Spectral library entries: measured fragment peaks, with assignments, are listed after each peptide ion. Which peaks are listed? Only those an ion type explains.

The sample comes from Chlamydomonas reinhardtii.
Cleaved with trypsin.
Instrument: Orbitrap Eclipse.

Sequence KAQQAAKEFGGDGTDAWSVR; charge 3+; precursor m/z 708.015
<mz>702.338</mz><i>100</i> (p-NH3^3)
<mz>891.432</mz><i>81</i> (y8)
<mz>1120.504</mz><i>77</i> (y11)
<mz>1267.569</mz><i>60</i> (y12)
<mz>997.473</mz><i>55</i> (y19^2)
<mz>616.307</mz><i>53</i> (b12^2)
<mz>733.361</mz><i>50</i> (y6)
<mz>618.336</mz><i>48</i> (y5)
<mz>702.012</mz><i>47</i> (p-H2O^3)
<mz>953.442</mz><i>31</i> (y18-NH3^2)
<mz>752.856</mz><i>30</i> (b15^2)
<mz>547.299</mz><i>28</i> (y4)
<mz>1006.459</mz><i>27</i> (y9)
<mz>428.238</mz><i>26</i> (b8^2)
<mz>1064.485</mz><i>24</i> (y10 M+1)
<mz>897.924</mz><i>23</i> (y17^2)
<mz>961.950</mz><i>23</i> (y18^2)
<mz>598.332</mz><i>22</i> (b6)
<mz>419.233</mz><i>22</i> (b8-H2O^2)
<mz>1063.483</mz><i>21</i> (y10)
<mz>274.187</mz><i>20</i> (y2)
<mz>175.119</mz><i>19</i> (y1)
<mz>361.219</mz><i>18</i> (y3)
Probability: 99%